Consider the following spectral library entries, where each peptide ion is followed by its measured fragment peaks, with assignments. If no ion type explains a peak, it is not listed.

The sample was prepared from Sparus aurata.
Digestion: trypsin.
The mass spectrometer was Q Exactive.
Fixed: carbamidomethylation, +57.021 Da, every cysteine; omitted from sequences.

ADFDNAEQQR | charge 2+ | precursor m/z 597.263
84.0449 27 imm E-H2O
87.0556 11 imm N
88.0398 7 imm D
101.0711 19 imm Q
102.0552 17 imm E
112.0871 10 imm R-NH3
120.0807 100 imm F
158.0921 9 y1-NH3+
159.0760 14 a2+
175.1187 58 y1+
187.0710 15 b2+
303.1769 12 y2+
431.2346 21 y3+
560.2774 32 y4+
631.3153 25 y5+
745.3563 34 y6+
860.3822 15 y7+
1007.4509 8 y8+
Chance of being right: 0.99